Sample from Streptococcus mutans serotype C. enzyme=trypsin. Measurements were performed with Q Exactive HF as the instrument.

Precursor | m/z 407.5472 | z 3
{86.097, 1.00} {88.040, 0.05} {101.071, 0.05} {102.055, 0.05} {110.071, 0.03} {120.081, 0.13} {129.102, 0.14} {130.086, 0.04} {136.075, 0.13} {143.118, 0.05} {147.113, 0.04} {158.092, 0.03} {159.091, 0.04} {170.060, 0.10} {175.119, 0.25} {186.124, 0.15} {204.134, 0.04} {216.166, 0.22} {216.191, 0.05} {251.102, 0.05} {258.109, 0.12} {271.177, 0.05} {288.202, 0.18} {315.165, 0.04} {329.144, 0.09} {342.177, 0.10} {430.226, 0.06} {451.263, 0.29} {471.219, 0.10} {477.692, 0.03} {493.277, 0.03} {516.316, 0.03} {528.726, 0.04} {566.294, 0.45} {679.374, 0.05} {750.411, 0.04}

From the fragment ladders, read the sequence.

Taking the precursor at m/z 407.5472 with its charge of 3+, we get a neutral mass of 1219.620 Da.

y-ion series, C-terminus onward, starting at 19.018 (water plus a proton):
y1 175.119: +156.101 = R
y2 288.202: +113.083 = L/I
y3 451.263: +163.061 = Y
y4 566.294: +115.031 = D
y5 679.374: +113.080 = L/I
y6 750.411: +71.037 = A
From the end of the y ladder to the whole peptide (MH+): 470.22 = an unread stretch

b series, read from the N-terminus, starting from a proton (1.007):
b ion 342.177: +341.170 = an unread stretch
b ion 471.219: +129.042 = E

So far the sequence reads (341.170 Da)EALDYLR, with masses in place of the unread parts. I and L are not distinguished.

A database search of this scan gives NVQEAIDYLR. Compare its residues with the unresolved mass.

341.170 Da is NVQ, whose residues add up to 341.170.
Whole peptide: calculated 1219.620 Da, measured 1219.620.

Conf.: secure
Identified fragments: 86.097 Imm-L/I, 88.040 Imm-D, 101.071 Imm-Q, 102.055 Imm-E, 136.075 Imm-Y, 158.092 y(1)-NH3, 175.119 y(1), 186.124 a(2), 258.109 QE internal, 271.177 y(2)-NH3, 288.202 y(2), 329.144 QEA internal, 342.177 b(3), 451.263 y(3), 471.219 b(4), 566.294 y(4), 679.374 y(5), 750.411 y(6)